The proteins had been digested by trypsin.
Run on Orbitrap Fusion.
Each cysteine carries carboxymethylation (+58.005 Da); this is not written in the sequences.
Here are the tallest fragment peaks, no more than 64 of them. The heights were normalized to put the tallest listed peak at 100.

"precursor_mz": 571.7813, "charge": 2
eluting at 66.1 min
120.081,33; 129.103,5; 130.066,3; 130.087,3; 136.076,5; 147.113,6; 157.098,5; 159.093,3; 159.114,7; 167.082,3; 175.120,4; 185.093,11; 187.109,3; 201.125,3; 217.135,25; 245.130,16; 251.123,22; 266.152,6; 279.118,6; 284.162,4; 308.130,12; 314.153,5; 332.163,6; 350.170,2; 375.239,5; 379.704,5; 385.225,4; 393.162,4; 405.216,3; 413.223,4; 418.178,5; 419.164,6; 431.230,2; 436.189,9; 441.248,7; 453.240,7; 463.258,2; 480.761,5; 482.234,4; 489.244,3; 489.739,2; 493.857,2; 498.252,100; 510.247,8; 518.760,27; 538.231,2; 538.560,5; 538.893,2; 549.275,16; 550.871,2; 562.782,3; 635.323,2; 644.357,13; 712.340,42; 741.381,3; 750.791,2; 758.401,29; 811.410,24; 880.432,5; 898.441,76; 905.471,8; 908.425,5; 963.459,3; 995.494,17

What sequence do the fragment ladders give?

With a charge of 2+, the precursor at m/z 571.7813 amounts to 1141.548 Da as a neutral molecule.

The y ladder begins at 19.018 (water plus a proton) and is read from the C-terminus:
y1 147.113: +128.095 = K
y2 308.130: +161.017 = C(+58.01)
y3 436.189: +128.059 = Q
y4 549.275: +113.086 = L/I
y5 712.340: +163.065 = Y
y6 811.410: +99.070 = V
y7 898.441: +87.031 = S
y8 995.494: +97.053 = P
The whole peptide (MH+) lies 147.06 above the last y ion, matching F

b ladder from the N-terminus, baseline proton = 1.007:
b2 245.130: +244.123 = maybe F + P, or L/I + M; order not shown
b3 332.163: +87.033 = S
b4 431.230: +99.067 = V

Calculated mass 1141.548 Da; matched peptide FPSVYLQCK. The steps do not tell L from I, so the letters chosen there are not shown by the ladders.

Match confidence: very high
Fragment ions: [(120.081, "Imm-F"), (129.103, "y1-H2O"), (130.087, "y1-NH3"), (136.076, "Imm-Y"), (147.113, "y1"), (157.098, "int(PS-CO)"), (159.114, "int(SV-CO)"), (167.082, "int(PS-H2O)"), (185.093, "int(PS)"), (187.109, "int(SV)"), (217.135, "a2"), (245.130, "b2"), (266.152, "int(PSV-H2O)"), (284.162, "int(PSV)"), (308.130, "y2"), (314.153, "b3-H2O"), (332.163, "b3"), (405.216, "int(YLQ)"), (413.223, "b4-H2O"), (418.178, "y3-H2O"), (419.164, "y3-NH3"), (431.230, "b4"), (436.189, "y3"), (463.258, "int(SVYL)"), (489.244, "y8-H2O 2+"), (489.739, "y8-NH3 2+"), (498.252, "y8 2+"), (549.275, "y4"), (562.782, "p-H2O 2+"), (712.340, "y5"), (811.410, "y6"), (880.432, "y7-H2O"), (898.441, "y7"), (995.494, "y8")]